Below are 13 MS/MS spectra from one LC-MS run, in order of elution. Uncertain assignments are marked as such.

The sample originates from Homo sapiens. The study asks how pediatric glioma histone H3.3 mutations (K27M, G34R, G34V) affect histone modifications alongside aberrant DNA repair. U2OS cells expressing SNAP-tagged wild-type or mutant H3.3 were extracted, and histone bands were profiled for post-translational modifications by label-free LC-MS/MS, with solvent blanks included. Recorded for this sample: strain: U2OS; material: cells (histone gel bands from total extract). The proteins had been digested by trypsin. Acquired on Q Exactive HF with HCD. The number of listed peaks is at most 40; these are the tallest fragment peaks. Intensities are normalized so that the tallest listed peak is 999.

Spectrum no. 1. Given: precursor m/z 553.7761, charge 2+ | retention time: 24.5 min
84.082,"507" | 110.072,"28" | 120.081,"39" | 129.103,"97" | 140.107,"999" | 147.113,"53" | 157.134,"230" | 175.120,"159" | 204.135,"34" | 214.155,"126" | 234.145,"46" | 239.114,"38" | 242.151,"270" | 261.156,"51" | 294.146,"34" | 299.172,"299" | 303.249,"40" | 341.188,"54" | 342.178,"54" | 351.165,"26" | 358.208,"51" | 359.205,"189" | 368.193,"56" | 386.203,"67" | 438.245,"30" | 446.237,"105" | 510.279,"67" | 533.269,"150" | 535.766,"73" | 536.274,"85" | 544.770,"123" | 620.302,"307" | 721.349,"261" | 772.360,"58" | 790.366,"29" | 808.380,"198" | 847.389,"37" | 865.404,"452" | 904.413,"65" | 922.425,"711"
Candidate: K(prop)GGSTSSSPSR
Estimated probability: 0.85
Calculated monoisotopic mass: 1105.5364 Da
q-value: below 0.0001
Ions assigned: 175.120 is y1+; 359.205 is y3+; 446.237 is y4+; 533.269 is y5+; 620.302 is y6+; 721.349 is y7+; 808.380 is y8+; 865.404 is y9+; 922.425 is y10+; 242.151 is b2+; 299.172 is b3+; 386.203 is b4+; 342.178 is y3-NH3+; 790.366 is y8-H2O+; 847.389 is y9-H2O+; 904.413 is y10-H2O+; 368.193 is b4-H2O+; 157.134 is a1+; 214.155 is a2+; 358.208 is a4+; 544.770 is precursor-H2O++

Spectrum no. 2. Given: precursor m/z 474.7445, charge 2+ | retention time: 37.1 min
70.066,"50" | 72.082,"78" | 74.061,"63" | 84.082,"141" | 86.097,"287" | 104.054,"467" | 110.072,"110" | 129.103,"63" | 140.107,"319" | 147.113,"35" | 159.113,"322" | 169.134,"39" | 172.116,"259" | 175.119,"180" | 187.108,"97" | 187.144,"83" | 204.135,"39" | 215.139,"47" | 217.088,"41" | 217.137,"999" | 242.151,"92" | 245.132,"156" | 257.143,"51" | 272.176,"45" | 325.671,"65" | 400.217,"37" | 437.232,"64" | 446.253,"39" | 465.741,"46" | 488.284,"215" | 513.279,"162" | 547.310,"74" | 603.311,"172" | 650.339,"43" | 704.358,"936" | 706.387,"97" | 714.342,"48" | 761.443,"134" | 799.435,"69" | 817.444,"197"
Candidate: MLTDK(prop)ER
Estimated probability: 0.90
Calculated monoisotopic mass: 947.4746 Da
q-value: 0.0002
Ions assigned: 175.119 is y1+; 488.284 is y3+; 603.311 is y4+; 704.358 is y5+; 817.444 is y6+; 245.132 is b2+; 799.435 is y6-H2O+; 400.217 is y6-H2O++; 217.137 is a2+; 465.741 is precursor-H2O++; 187.144 is LT-CO internal; 215.139 is LT internal; 74.061 is immonium T; 86.097 is immonium L/I; 104.054 is immonium M

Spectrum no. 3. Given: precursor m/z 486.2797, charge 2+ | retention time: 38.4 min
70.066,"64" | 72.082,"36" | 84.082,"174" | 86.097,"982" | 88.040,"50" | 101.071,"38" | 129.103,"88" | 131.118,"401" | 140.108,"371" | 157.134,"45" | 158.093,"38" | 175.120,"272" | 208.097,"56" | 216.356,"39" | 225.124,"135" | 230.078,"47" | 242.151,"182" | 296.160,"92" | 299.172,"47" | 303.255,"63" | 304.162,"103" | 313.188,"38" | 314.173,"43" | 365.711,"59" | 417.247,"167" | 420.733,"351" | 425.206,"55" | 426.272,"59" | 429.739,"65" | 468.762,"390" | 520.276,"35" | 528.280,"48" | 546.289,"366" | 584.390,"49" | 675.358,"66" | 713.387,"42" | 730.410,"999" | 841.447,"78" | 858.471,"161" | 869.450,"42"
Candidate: LQK(prop)EIER
Estimated probability: 0.90
Calculated monoisotopic mass: 970.5447 Da
Ions assigned: 175.120 is y1+; 304.162 is y2+; 417.247 is y3+; 546.289 is y4+; 730.410 is y5+; 365.711 is y5++; 858.471 is y6+; 429.739 is y6++; 242.151 is b2+; 426.272 is b3+; 158.093 is y1-NH3+; 528.280 is y4-H2O+; 713.387 is y5-NH3+; 841.447 is y6-NH3+; 420.733 is y6-H2O++; 225.124 is b2-NH3+; 296.160 is K(prop)E-H2O internal; 313.188 is QK(prop) internal; 314.173 is K(prop)E internal; 86.097 is immonium L/I; 101.071 is immonium Q

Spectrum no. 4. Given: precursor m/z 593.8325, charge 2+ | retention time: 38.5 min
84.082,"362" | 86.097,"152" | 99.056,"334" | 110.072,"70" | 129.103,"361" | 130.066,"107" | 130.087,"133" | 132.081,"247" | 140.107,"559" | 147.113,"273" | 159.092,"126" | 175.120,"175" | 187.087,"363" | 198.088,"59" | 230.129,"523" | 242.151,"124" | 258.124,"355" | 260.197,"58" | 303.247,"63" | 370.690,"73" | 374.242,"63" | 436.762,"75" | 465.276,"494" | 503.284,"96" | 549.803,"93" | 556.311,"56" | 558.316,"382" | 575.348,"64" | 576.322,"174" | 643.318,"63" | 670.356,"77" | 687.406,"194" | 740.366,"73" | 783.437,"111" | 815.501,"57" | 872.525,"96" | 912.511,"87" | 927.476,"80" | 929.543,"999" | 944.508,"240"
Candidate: AWGGKK(prop)ENLK
Estimated probability: 0.90
Calculated monoisotopic mass: 1185.6506 Da
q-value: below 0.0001
Ions assigned: 147.113 is y1+; 260.197 is y2+; 374.242 is y3+; 503.284 is y4+; 687.406 is y5+; 815.501 is y6+; 872.525 is y7+; 436.762 is y7++; 929.543 is y8+; 465.276 is y8++; 558.316 is y9++; 258.124 is b2+; 927.476 is b8+; 129.103 is y1-H2O+; 130.087 is y1-NH3+; 912.511 is y8-NH3+; 549.803 is y9-NH3++; 230.129 is a2+; 556.311 is KK(prop)EN internal; 84.082 is immonium K-NH3; 86.097 is immonium L/I; 159.092 is immonium W

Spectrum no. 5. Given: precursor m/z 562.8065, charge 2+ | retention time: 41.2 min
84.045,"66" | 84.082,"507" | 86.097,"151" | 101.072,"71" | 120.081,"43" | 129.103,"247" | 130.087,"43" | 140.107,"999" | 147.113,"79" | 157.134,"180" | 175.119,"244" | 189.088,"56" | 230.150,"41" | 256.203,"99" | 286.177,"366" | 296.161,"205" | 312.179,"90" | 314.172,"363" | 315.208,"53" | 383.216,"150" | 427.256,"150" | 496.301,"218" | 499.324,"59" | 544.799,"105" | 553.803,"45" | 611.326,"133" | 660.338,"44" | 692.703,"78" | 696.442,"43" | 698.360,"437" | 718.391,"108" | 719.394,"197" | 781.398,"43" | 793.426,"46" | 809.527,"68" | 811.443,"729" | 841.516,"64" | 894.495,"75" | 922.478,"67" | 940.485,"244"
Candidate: K(prop)ELSDIAHR
Estimated probability: 0.85
Calculated monoisotopic mass: 1123.5986 Da
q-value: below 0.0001
Ions assigned: 175.119 is y1+; 312.179 is y2+; 383.216 is y3+; 496.301 is y4+; 611.326 is y5+; 698.360 is y6+; 811.443 is y7+; 940.485 is y8+; 314.172 is b2+; 427.256 is b3+; 793.426 is y7-H2O+; 922.478 is y8-H2O+; 296.161 is b2-H2O+; 157.134 is a1+; 286.177 is a2+; 553.803 is precursor-H2O++; 84.045 is immonium E-H2O; 86.097 is immonium L/I

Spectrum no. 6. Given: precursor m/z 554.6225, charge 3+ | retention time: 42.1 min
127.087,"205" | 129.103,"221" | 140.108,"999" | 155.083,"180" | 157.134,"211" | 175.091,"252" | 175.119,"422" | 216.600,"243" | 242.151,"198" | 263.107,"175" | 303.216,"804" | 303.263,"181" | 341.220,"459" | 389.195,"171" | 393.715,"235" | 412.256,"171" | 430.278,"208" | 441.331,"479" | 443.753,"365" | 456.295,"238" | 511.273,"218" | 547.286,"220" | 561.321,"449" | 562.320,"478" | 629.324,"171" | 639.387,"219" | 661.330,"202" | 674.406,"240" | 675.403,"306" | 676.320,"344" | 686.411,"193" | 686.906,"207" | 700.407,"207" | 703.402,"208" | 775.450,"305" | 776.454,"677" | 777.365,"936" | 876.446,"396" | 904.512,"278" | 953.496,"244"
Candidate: K(prop)GVAINM(ox)VTEEDKR
Estimated probability: 0.50
Other candidates: (prop)-KGVAINM(ox)VTEEDKR [0.35]
The peaks do not settle the modification site.
Ions assigned (best match): 175.119 is y1+; 303.216 is y2+; 547.286 is y4+; 676.320 is y5+; 777.365 is y6+; 389.195 is y6++; 876.446 is y7+; 661.330 is y11++; 242.151 is b2+; 341.220 is b3+; 412.256 is b4+; 639.387 is b6+; 393.715 is b7++; 629.324 is y11-CH4SO++; 157.134 is a1+

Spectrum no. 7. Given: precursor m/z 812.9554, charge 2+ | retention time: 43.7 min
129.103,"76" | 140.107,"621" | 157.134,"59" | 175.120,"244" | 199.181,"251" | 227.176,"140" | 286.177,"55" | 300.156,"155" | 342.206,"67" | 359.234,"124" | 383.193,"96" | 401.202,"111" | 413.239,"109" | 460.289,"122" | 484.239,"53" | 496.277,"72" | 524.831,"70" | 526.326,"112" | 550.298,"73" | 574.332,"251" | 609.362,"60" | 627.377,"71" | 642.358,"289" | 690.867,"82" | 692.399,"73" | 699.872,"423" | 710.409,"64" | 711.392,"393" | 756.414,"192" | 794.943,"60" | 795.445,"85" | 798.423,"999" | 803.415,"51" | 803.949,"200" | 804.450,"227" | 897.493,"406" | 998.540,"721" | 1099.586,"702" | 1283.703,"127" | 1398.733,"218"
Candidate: LLDK(prop)TTVSHNTK(prop)R
Estimated probability: 0.90
Calculated monoisotopic mass: 1623.8944 Da
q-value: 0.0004
Ions assigned: 175.120 is y1+; 460.289 is y3+; 574.332 is y4+; 711.392 is y5+; 798.423 is y6+; 897.493 is y7+; 998.540 is y8+; 1099.586 is y9+; 550.298 is y9++; 1283.703 is y10+; 642.358 is y10++; 1398.733 is y11+; 699.872 is y11++; 756.414 is y12++; 227.176 is b2+; 342.206 is b3+; 526.326 is b4+; 627.377 is b5+; 690.867 is y11-H2O++; 609.362 is b5-H2O+; 710.409 is b6-H2O+; 199.181 is a2+; 803.949 is precursor-H2O++; 804.450 is precursor-NH3++; 286.177 is K(prop)T internal; 300.156 is DK(prop) internal; 383.193 is DK(prop)T-H2O internal; 401.202 is DK(prop)T internal; 413.239 is LDK(prop) internal

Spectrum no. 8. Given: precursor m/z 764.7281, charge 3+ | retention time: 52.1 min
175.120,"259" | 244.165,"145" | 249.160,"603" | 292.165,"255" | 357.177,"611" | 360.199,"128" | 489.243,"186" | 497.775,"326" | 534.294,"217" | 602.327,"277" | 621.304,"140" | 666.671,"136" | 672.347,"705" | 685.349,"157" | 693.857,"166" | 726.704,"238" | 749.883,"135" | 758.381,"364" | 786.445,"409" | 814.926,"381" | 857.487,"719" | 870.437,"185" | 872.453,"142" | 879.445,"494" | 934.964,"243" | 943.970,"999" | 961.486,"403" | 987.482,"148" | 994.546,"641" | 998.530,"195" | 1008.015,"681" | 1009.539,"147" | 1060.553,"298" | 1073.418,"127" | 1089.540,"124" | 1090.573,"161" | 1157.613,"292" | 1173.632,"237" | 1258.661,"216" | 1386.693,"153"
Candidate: LYKEELEQTYHAK(prop)LENAR via the M+1 peak
Estimated probability: 0.90
Calculated monoisotopic mass: 2290.1594 Da
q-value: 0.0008
Ions assigned: 175.120 is y1+; 360.199 is y3+; 489.243 is y4+; 602.327 is y5+; 786.445 is y6+; 857.487 is y7+; 994.546 is y8+; 497.775 is y8++; 1157.613 is y9+; 1258.661 is y10+; 693.857 is y11++; 758.381 is y12++; 814.926 is y13++; 879.445 is y14++; 943.970 is y15++; 1008.015 is y16++; 672.347 is y16+++; 1089.540 is y17++; 726.704 is y17+++; 534.294 is b4+; 685.349 is y11-NH3++; 870.437 is y14-H2O++; 934.964 is y15-H2O++; 249.160 is a2+; 292.165 is YK internal; 357.177 is LEN internal

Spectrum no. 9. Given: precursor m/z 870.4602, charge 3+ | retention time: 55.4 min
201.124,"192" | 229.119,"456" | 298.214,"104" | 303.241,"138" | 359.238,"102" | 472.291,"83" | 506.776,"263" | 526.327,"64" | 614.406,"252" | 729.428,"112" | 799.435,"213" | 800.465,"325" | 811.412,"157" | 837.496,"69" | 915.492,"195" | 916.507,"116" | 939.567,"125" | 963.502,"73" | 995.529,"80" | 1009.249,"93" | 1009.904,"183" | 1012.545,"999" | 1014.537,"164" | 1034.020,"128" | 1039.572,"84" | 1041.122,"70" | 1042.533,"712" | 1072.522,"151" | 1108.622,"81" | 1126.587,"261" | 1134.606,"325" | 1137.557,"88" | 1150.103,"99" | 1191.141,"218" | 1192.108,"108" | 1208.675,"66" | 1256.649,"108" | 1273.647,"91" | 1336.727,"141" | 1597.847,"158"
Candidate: VELK(prop)GTVRPANDFNPDADAK(prop)ALR
Estimated probability: 0.90
Calculated monoisotopic mass: 2608.3609 Da
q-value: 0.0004
Ions assigned: 359.238 is y3+; 614.406 is y5+; 729.428 is y6+; 800.465 is y7+; 915.492 is y8+; 1012.545 is y9+; 506.776 is y9++; 1126.587 is y10+; 1273.647 is y11+; 963.502 is y17++; 1042.533 is y19++; 1134.606 is y20++; 1191.141 is y21++; 229.119 is b2+; 526.327 is b4+; 939.567 is b8+; 1336.727 is b12+; 1597.847 is b14+; 799.435 is b14++; 1034.020 is b19++; 995.529 is y9-NH3+; 1256.649 is y11-NH3+; 201.124 is a2+; 298.214 is LK(prop) internal

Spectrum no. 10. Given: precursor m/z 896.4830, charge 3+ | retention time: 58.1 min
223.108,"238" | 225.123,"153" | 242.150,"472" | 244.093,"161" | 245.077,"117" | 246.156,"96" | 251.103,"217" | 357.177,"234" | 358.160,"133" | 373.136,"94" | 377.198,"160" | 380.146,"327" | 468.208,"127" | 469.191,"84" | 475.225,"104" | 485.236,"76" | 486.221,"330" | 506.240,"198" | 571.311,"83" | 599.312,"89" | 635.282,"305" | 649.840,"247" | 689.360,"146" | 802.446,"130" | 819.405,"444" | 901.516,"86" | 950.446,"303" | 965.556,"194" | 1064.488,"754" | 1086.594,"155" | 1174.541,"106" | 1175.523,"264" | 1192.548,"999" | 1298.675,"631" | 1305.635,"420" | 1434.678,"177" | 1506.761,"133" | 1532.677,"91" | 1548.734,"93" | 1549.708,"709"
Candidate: K(prop)LKDDQTLDFYGIQPGSTVHVLR via the M+1 peak
Estimated probability: 0.35
Ions assigned: 965.556 is y9+

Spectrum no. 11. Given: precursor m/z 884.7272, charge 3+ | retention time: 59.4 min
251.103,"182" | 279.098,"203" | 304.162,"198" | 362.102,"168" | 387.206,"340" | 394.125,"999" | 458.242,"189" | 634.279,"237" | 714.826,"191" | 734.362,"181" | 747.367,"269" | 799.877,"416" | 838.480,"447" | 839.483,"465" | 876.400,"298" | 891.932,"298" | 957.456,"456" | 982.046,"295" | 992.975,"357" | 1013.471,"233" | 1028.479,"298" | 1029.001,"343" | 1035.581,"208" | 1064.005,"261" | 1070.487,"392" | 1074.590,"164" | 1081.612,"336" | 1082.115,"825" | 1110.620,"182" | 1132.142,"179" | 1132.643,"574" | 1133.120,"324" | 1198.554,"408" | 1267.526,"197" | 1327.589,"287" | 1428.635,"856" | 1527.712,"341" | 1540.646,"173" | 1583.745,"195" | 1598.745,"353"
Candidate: YDDMAAAMK(prop)AVTEQGHELSNEER via the M+1 peak
Estimated probability: 0.90
Calculated monoisotopic mass: 2650.1639 Da
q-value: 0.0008
Ions assigned: 304.162 is y2+; 634.279 is y5+; 747.367 is y6+; 876.400 is y7+; 1013.471 is y8+; 1070.487 is y9+; 1198.554 is y10+; 1327.589 is y11+; 1428.635 is y12+; 714.826 is y12++; 1527.712 is y13+; 1598.745 is y14+; 799.877 is y14++; 891.932 is y15++; 957.456 is y16++; 992.975 is y17++; 1028.479 is y18++; 1064.005 is y19++; 279.098 is b2+; 394.125 is b3+; 251.103 is a2+; 362.102 is DDM internal; 387.206 is AMK(prop) internal; 458.242 is AAMK(prop) internal

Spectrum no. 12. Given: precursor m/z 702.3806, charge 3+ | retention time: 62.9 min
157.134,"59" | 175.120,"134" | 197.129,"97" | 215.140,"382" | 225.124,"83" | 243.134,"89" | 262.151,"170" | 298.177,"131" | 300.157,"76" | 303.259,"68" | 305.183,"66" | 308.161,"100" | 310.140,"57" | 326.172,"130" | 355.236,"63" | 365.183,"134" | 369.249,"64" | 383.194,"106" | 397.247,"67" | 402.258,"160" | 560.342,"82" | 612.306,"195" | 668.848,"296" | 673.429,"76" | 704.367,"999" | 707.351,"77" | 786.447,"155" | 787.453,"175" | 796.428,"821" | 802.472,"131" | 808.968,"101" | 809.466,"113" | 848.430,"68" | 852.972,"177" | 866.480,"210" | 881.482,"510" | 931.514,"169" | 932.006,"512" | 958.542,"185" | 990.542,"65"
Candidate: ELTGLK(prop)ALYETELADARR
Estimated probability: 0.90
Calculated monoisotopic mass: 2104.1164 Da
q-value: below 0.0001
Ions assigned: 175.120 is y1+; 402.258 is y3+; 612.306 is y10++; 668.848 is y11++; 704.367 is y12++; 796.428 is y13++; 852.972 is y14++; 881.482 is y15++; 932.006 is y16++; 243.134 is b2+; 225.124 is b2-H2O+; 326.172 is b3-H2O+; 383.194 is b4-H2O+; 215.140 is a2+; 300.157 is LAD internal; 355.236 is GLK(prop) internal; 369.249 is LK(prop)A internal

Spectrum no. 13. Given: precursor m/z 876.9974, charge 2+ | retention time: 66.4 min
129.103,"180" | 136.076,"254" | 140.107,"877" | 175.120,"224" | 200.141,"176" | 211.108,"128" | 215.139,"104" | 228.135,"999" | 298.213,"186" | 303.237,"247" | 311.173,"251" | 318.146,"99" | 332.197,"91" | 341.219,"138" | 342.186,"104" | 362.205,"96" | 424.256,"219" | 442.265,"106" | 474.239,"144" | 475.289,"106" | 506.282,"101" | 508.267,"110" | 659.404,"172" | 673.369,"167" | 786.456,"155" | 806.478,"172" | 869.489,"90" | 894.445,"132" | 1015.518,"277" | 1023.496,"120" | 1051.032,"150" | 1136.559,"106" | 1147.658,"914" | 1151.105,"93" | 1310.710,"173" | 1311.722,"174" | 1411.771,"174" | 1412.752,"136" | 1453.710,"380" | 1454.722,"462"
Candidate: LNITYPMLFK(prop)LTNK via the M+1 peak
Estimated probability: 0.90
Calculated monoisotopic mass: 1750.9692 Da
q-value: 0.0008
Ions assigned: 362.205 is y3+; 475.289 is y4+; 659.404 is y5+; 806.478 is y6+; 1147.658 is y9+; 1310.710 is y10+; 1411.771 is y11+; 228.135 is b2+; 341.219 is b3+; 442.265 is b4+; 129.103 is y1-H2O+; 211.108 is b2-NH3+; 424.256 is b4-H2O+; 200.141 is a2+; 215.139 is IT internal; 298.213 is K(prop)L internal; 332.197 is FK(prop) internal; 342.186 is PML internal; 786.456 is PMLFK(prop)L internal; 136.076 is immonium Y; 1311.722 is y10+ iso1